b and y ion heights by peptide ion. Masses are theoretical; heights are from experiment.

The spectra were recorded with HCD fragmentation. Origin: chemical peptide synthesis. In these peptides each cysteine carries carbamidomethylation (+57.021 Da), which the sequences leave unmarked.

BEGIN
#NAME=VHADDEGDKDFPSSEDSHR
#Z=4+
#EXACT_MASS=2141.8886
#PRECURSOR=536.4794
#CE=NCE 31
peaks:
156.593 / 0.050 "y2++"
175.119 / 0.210 "y1"
200.109 / 0.190 "y3++"
237.135 / 0.870 "b2"
257.622 / 0.150 "y4++"
308.172 / 0.130 "b3"
312.178 / 0.130 "y2"
322.143 / 0.100 "y5++"
365.659 / 0.300 "y6++"
399.210 / 0.520 "y3"
409.175 / 0.020 "y7++"
423.199 / 0.050 "b4"
435.534 / 0.030 "y11+++"
457.702 / 0.450 "y8++"
484.209 / 0.020 "b9++"
492.883 / 0.050 "y13+++"
514.237 / 0.920 "y4"
531.236 / 0.130 "y9++"
535.897 / 0.070 "y14+++"
538.226 / 0.260 "b5"
541.723 / 0.380 "b10++"
588.749 / 0.030 "y10++"
612.582 / 0.030 "y16+++"
615.257 / 1.000 "b11++"
636.261 / 0.150 "y17+++"
643.279 / 0.520 "y5"
652.797 / 0.050 "y11++"
663.784 / 0.020 "b12++"
667.268 / 0.080 "b6"
681.947 / 0.090 "y18+++"
707.299 / 0.080 "b13++"
710.310 / 0.040 "y12++"
724.290 / 0.040 "b7"
730.311 / 0.670 "y6"
738.821 / 0.110 "y13++"
750.815 / 0.050 "b14++"
803.342 / 0.050 "y14++"
817.344 / 0.360 "y7"
839.317 / 0.130 "b8"
860.856 / 0.070 "y15++"
914.396 / 0.160 "y8"
918.369 / 0.050 "y16++"
967.412 / 0.040 "b9"
1061.465 / 0.020 "y9"
1082.438 / 0.030 "b10"
1229.507 / 0.050 "b11"
END

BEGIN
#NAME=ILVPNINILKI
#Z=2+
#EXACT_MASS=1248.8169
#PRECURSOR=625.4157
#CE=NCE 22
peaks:
227.175 / 0.690 "b2"
260.197 / 0.050 "y2"
326.244 / 0.290 "b3"
373.281 / 0.020 "y3"
462.797 / 0.290 "y8++"
512.332 / 0.290 "y9++"
600.408 / 0.010 "y5"
764.466 / 0.010 "b7"
827.535 / 0.010 "y7"
877.551 / 0.020 "b8"
924.588 / 1.000 "y8"
990.635 / 0.040 "b9"
1023.656 / 0.240 "y9"
1136.740 / 0.020 "y10"
END

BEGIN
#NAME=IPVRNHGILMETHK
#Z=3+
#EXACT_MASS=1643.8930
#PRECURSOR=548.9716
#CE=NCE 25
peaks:
147.113 / 0.283 "y1"
211.144 / 0.117 "b2"
284.172 / 0.050 "y2"
310.213 / 0.050 "b3"
359.211 / 0.250 "b6++"
379.697 / 0.050 "y6++"
385.219 / 0.117 "y3"
387.722 / 0.733 "b7++"
444.264 / 0.817 "b8++"
464.750 / 0.067 "y8++"
500.806 / 0.383 "b9++"
514.262 / 0.067 "y4"
533.279 / 0.067 "y9++"
566.326 / 0.050 "b10++"
630.848 / 0.150 "b11++"
645.302 / 0.267 "y5"
668.351 / 0.050 "y11++"
681.372 / 0.067 "b12++"
717.415 / 0.100 "b6"
717.885 / 0.333 "y12++"
749.901 / 0.167 "b13++"
758.387 / 0.683 "y6"
766.412 / 1.000 "y13++"
774.437 / 0.033 "b7"
871.471 / 0.133 "y7"
928.492 / 0.150 "y8"
END

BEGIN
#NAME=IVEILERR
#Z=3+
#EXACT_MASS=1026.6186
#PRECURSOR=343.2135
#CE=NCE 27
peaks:
166.114 / 0.296 "y2++"
175.119 / 0.648 "y1"
213.160 / 0.141 "b2"
287.177 / 0.085 "y4++"
331.220 / 0.296 "y2"
342.202 / 0.099 "b3"
343.719 / 0.676 "y5++"
408.240 / 1.000 "y6++"
457.775 / 0.732 "y7++"
460.263 / 0.085 "y3"
573.347 / 0.141 "y4"
686.431 / 0.070 "y5"
END

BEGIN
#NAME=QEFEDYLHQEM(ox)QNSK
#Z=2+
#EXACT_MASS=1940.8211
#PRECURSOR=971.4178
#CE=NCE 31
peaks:
147.113 / 0.150 "y1"
234.145 / 0.400 "y2"
258.108 / 0.560 "b2"
348.188 / 0.330 "y3"
405.177 / 0.200 "b3"
476.246 / 0.150 "y4"
509.225 / 0.070 "y8++"
534.219 / 0.060 "b4"
565.767 / 0.050 "y9++"
623.282 / 0.300 "y5"
647.298 / 0.070 "y10++"
649.246 / 0.070 "b5"
704.812 / 0.130 "y11++"
752.324 / 0.270 "y6"
769.333 / 0.070 "y12++"
812.310 / 0.160 "b6"
842.867 / 0.300 "y13++"
880.383 / 0.500 "y7"
907.388 / 0.280 "y14++"
1017.442 / 1.000 "y8"
1062.453 / 0.220 "b8"
1130.526 / 0.290 "y9"
1190.511 / 0.050 "b9"
1293.589 / 0.220 "y10"
1319.554 / 0.060 "b10"
1408.616 / 0.150 "y11"
1537.659 / 0.050 "y12"
END

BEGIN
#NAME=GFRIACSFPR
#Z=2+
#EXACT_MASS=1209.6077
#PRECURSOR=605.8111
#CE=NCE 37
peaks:
175.119 / 0.550 "y1"
205.097 / 0.420 "b2"
272.172 / 0.340 "y2"
353.179 / 0.050 "b6++"
361.198 / 0.290 "b3"
396.695 / 0.050 "b7++"
419.240 / 0.090 "y3"
474.282 / 0.040 "b4"
503.766 / 0.100 "y8++"
506.272 / 0.210 "y4"
545.319 / 0.090 "b5"
577.300 / 0.030 "y9++"
666.303 / 0.370 "y5"
705.350 / 0.080 "b6"
737.340 / 1.000 "y6"
792.382 / 0.370 "b7"
850.424 / 0.820 "y7"
939.451 / 0.400 "b8"
1036.503 / 0.080 "b9"
END

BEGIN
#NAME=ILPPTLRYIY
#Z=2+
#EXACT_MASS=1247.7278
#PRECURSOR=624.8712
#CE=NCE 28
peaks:
227.175 / 0.030 "b2"
463.261 / 0.060 "y7++"
511.787 / 1.000 "y8++"
828.461 / 0.010 "y6"
925.514 / 0.080 "y7"
1022.567 / 0.130 "y8"
END